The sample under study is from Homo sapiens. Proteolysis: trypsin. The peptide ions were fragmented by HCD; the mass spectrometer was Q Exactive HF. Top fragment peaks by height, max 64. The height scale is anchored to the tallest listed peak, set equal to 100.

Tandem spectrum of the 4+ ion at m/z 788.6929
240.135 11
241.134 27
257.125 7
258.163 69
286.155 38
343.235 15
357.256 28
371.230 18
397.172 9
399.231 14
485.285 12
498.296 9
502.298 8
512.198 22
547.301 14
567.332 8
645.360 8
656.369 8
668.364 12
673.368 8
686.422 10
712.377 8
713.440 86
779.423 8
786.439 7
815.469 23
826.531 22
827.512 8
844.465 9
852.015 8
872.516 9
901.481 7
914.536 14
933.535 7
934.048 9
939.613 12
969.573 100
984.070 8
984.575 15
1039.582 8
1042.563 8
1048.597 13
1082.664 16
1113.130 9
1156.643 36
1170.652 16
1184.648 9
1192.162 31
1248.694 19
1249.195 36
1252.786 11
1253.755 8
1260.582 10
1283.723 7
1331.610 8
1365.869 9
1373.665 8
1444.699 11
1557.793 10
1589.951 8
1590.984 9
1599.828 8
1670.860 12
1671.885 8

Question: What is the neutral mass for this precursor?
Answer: A neutral mass of 3150.742 Da follows from (m/z − 1.00728) × 4.

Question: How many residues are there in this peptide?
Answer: It contains 28 residues.

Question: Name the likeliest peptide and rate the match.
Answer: {"WVLSGILASEETYLSHLEALLLPMKPLK": "99%"}

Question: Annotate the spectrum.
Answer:
357.256 y(3)
713.440 y(6)
826.531 y(7)
939.613 y(8)
1252.786 y(11)
1365.869 y(12)
1589.951 y(14)
852.015 y(15)^2
933.535 y(16)^2
984.070 y(17)^2
1048.597 y(18)^2
1113.130 y(19)^2
1156.643 y(20)^2
1192.162 y(21)^2
1248.694 y(22)^2
286.155 b(2)
656.369 b(6)
1039.582 y(18)-18^2
258.163 a(2)
371.230 LSGI internal
567.332 PMKPL internal
984.575 y(17)^2 iso1
1249.195 y(22)^2 iso1

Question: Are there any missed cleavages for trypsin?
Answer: None.